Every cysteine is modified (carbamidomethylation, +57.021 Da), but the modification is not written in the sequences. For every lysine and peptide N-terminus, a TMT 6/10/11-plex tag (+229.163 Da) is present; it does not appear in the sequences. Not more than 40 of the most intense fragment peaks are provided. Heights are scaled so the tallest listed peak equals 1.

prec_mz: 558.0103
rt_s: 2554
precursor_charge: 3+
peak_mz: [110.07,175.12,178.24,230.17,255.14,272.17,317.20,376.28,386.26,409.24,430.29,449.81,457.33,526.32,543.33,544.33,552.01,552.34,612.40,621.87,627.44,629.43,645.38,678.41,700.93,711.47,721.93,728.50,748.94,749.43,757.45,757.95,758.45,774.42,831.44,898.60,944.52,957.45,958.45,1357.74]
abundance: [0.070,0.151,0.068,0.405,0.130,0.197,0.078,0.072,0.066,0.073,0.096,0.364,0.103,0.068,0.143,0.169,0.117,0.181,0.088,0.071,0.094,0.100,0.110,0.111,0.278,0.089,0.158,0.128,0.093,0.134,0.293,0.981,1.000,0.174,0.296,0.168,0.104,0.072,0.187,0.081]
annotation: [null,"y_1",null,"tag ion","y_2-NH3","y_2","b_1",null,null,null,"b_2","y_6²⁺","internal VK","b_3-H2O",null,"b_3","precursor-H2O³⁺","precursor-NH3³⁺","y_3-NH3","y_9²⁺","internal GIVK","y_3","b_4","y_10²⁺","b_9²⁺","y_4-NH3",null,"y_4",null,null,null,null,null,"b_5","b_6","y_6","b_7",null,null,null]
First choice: SLNTEGIVKPR
Probability correct: 99%
Other candidates: -
Mods: only the fixed ones; Elemental formula: C68[13C]8H132N18[15N]2O21; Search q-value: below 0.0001; Protein: Transglutaminase-like domain-containing protein (F13A1, A0ABI7ZQ87); Measured neutral mass: 1671.009 Da; Residues whose order the peaks leave open: none

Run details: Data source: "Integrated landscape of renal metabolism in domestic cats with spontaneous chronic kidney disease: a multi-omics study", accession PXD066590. Organism: Felis catus. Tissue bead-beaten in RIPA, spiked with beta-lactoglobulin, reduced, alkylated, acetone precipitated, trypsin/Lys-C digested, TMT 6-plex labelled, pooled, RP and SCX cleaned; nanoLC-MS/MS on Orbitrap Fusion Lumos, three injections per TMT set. Experimental condition: material: kidney cortex. Enzyme used for proteolysis: trypsin. The data come from Orbitrap Fusion Lumos.